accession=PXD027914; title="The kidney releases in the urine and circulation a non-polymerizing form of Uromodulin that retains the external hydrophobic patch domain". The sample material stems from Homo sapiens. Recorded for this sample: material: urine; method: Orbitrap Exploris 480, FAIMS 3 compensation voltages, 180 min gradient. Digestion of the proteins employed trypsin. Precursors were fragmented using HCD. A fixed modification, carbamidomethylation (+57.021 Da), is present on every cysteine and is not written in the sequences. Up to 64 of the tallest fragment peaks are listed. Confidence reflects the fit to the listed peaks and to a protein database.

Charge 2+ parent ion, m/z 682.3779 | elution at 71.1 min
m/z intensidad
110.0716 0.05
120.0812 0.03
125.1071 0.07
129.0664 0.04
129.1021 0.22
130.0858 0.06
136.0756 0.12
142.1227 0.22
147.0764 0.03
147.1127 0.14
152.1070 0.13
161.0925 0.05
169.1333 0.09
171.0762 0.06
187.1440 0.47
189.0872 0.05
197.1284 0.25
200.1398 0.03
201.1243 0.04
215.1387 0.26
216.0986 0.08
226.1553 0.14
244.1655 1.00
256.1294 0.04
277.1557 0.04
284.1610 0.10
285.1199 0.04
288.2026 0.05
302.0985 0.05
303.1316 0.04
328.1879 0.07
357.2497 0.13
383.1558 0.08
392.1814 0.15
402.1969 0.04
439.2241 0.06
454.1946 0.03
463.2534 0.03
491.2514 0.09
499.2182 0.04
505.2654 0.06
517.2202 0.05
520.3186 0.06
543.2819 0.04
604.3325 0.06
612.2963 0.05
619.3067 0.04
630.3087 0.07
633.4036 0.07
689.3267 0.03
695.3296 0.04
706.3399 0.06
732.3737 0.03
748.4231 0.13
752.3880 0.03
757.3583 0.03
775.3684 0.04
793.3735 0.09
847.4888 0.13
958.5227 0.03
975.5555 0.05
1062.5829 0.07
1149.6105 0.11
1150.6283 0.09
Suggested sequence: LTSSQVDLYIPK
Certainty: 99%
PTMs: none; Elemental formula: C62H102N14O20; Calculated monoisotopic mass: 1362.7395 Da; Matched intensity: 68%; Cleavages seen: 8 of 11; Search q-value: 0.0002; Species: Homo sapiens; Observed mass: 1362.741 Da; Termini: one end was not made by the enzyme; Order not shown by the fragments: L1-T2, D7-Y9
Assignments: 129.10 y1-H2O, 130.09 y1-NH3, 136.08 imm(Y), 147.11 y1, 161.09 int(TS-CO), 171.08 int(TS-H2O), 187.14 a2, 189.09 int(TS), 197.13 b2-H2O, 215.14 b2, 216.10 int(SQ), 226.16 y2-H2O, 244.17 y2, 277.16 int(LY), 284.16 b3-H2O, 285.12 int(SSQ-H2O), 303.13 int(SSQ), 328.19 int(VDL), 357.25 y3, 392.18 int(DLY), 402.20 int(SSQV), 491.25 int(VDLY), 505.27 int(DLYI), 748.42 y6, 847.49 y7, 958.52 y8-NH3, 975.56 y8, 1062.58 y9, 1149.61 y10